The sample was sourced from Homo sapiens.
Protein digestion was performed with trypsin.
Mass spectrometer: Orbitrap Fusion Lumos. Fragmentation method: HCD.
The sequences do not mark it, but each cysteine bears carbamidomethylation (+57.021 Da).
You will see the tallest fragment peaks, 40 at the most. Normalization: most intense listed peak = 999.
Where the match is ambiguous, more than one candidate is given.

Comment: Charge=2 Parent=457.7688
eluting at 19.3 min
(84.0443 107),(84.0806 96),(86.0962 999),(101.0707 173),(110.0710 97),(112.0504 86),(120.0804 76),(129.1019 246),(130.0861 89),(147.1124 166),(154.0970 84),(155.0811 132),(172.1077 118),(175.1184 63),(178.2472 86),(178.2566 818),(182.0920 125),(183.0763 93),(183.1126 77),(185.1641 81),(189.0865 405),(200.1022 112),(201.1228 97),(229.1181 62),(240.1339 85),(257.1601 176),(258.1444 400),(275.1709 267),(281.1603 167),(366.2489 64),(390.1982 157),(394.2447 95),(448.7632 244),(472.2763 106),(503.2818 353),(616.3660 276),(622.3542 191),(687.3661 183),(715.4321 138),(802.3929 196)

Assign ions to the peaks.
147.1124 = y1; 275.1709 = y2; 390.1982 = y3; 503.2818 = y4; 616.3660 = y5; 715.4321 = y6; 200.1022 = b2; 129.1019 = y1-H2O; 130.0861 = y1-NH3; 257.1601 = y2-H2O; 258.1444 = y2-NH3; 182.0920 = b2-H2O; 183.0763 = b2-NH3; 281.1603 = b3-H2O; 394.2447 = b4-H2O; 622.3542 = b6-H2O; 101.0707 = a1; 172.1077 = a2; 448.7632 = precursor-H2O 2+; 201.1228 = int. LD-CO; 229.1181 = int. LD; 84.0443 = immonium Q-NH3; 84.0806 = immonium K-NH3; 86.0962 = immonium L/I

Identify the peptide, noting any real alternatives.
QAVILDQK (confidence 0.99)

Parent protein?
Villin-1 (VIL1, P09327), residues 462 to 469.

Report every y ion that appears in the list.
y1, y2, y3, y4, y5 and y6.

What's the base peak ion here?
Peak at m/z 86.0962, assigned immonium L/I: the immonium ion of leucine or isoleucine.

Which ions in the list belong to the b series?
b2.